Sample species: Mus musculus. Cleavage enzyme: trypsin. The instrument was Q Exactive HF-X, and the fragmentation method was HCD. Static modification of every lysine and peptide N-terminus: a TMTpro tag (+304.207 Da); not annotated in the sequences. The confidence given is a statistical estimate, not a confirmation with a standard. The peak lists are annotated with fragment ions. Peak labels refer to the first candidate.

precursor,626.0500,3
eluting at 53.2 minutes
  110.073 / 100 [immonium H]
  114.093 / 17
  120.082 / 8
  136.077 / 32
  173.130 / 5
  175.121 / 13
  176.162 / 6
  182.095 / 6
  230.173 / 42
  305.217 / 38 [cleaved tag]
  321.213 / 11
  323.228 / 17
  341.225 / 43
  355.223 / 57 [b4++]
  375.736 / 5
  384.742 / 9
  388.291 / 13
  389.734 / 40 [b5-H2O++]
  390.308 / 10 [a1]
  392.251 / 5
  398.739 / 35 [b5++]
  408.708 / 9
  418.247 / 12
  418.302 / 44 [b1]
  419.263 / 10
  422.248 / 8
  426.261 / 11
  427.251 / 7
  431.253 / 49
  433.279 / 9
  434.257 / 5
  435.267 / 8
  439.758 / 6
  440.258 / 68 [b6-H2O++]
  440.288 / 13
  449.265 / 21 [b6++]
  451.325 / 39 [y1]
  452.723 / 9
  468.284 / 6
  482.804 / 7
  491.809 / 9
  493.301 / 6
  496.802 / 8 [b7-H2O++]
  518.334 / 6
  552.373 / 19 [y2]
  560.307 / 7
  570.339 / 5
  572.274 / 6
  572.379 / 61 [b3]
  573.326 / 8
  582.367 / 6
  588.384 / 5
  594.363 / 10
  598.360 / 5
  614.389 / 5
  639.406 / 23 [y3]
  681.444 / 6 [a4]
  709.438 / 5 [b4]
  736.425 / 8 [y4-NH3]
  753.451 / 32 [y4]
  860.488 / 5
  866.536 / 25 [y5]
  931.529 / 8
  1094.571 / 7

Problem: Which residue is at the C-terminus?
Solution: Lysine, symbol K.

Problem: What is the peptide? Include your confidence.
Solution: LPGHSTILNSTK 99%

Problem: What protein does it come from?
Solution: Muscarinic acetylcholine receptor M3 (Chrm3, Q9ERZ3), residues 370 to 381.

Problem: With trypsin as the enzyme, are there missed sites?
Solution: None.

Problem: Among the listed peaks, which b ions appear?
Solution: b1, b3, b4, b5 and b6.